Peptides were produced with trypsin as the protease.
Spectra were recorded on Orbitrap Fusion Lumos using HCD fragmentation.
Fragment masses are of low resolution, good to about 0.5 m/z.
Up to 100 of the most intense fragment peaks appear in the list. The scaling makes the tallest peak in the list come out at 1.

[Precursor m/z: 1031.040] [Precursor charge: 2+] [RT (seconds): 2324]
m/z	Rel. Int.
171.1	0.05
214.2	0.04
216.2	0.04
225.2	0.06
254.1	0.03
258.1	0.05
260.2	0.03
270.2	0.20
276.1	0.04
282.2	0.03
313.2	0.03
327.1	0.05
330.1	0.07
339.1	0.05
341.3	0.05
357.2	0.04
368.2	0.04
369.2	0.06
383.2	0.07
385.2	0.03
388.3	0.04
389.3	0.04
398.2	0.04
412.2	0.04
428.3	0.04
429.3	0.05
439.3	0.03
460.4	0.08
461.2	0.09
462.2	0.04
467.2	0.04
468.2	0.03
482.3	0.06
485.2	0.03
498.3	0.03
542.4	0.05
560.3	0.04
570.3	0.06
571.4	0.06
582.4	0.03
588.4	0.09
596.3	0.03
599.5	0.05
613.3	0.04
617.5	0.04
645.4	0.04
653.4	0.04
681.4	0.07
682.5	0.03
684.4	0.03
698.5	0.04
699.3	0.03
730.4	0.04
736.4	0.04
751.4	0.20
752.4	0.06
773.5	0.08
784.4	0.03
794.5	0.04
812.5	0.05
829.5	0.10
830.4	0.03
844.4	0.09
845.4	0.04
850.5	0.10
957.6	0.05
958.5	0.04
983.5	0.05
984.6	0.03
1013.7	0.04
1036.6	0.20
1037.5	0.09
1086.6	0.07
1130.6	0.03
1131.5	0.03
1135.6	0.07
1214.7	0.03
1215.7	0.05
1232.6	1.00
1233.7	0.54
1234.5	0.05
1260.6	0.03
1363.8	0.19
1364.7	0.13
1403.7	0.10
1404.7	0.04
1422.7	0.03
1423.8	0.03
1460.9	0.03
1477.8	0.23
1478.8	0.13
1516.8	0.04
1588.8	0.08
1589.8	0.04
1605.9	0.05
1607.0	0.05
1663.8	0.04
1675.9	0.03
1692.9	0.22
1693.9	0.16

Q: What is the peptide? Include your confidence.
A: LGVVSQNMPVGEVYQALEK, probability 0.99

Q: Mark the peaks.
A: y3 389.3 | y4 460.4 | y5 588.4 | y6 751.4 | y7 850.5 | y9 1036.6 | y10 1135.6 | y11 1232.6 | y12 1363.8 | y13 1477.8 | y14 1605.9 | y15 1692.9 | b2 171.1 | b3 270.2 | b4 369.2 | b7 698.5 | b8 829.5 | y2-H2O 258.1 | y5-H2O 570.3 | y11-H2O 1214.7 | y11-NH3 1215.7 | y13-NH3 1460.9 | y14-NH3 1588.8 | y15-NH3 1675.9 | b7-NH3 681.4 | b8-NH3 812.5 | a4 341.3 | a5 428.3 | y6 isotope 752.4 | b8 isotope 830.4 | y9 isotope 1037.5 | y11 isotope 1233.7 | y12 isotope 1364.7 | y13 isotope 1478.8 | y14-NH3 isotope 1589.8 | y14 isotope 1607.0 | y15 isotope 1693.9

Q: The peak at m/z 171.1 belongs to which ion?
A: m/z 171.1 = b2; the first 2 residues (LG), charge 1+.

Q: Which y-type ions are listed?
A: y3, y4, y5, y6, y7, y9, y10, y11, y12, y13, y14 and y15.